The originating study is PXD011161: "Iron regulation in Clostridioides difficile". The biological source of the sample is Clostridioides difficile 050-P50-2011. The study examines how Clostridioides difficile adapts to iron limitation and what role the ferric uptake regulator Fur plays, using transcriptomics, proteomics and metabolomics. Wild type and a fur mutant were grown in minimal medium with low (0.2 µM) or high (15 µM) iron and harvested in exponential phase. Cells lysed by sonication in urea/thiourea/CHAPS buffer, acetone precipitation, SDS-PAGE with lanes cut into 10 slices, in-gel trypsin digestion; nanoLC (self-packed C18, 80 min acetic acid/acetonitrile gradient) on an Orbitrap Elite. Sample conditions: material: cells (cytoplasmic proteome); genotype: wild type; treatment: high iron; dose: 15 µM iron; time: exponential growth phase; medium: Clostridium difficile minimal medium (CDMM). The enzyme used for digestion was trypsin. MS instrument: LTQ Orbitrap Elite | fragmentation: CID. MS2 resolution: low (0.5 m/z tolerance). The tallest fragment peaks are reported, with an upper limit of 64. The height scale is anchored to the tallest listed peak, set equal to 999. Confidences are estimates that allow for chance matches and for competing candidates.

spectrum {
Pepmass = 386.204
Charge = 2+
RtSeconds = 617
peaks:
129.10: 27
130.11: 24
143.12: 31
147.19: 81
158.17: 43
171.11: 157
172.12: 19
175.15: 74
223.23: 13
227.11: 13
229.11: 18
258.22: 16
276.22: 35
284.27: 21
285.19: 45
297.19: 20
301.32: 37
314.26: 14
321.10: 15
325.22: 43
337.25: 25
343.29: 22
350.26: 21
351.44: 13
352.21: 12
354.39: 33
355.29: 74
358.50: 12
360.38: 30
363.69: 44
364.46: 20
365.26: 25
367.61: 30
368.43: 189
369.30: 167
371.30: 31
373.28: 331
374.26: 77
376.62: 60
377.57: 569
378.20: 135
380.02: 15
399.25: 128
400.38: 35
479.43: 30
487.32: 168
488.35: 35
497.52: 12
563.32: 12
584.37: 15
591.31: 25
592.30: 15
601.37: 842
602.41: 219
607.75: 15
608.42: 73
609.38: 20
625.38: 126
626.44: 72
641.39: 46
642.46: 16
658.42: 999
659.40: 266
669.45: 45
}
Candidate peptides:
* LGNNPEK (confidence 99%)
Formula: C32H54N10O12
Calculated monoisotopic mass: 770.3923 Da
Intensity explained: 75%
Order not fixed by the main ion series: none
Peak annotations: 147.19: y(1)+ +K, 276.22: y(2)+ +E, 373.28: y(3)+ +P, 487.32: y(4)+ +N, 601.37: y(5)+ +N, 658.42: y(6)+ +G, 171.11: b(2)+ +LG, 285.19: b(3)+ +N, 399.25: b(4)+ +N, 625.38: b(6)+ +PE, 355.29: y(3)-H2O+, 641.39: y(6)-NH3+, 608.42: b(6)-NH3+, 143.12: a(2)+, 371.30: a(4)+, 377.57: p-H2O++, 374.26: y(3)+ isotope, 400.38: b(4)+ isotope, 488.35: y(4)+ isotope, 602.41: y(5)+ isotope, 609.38: b(6)-NH3+ isotope, 642.46: y(6)-NH3+ isotope, 659.40: y(6)+ isotope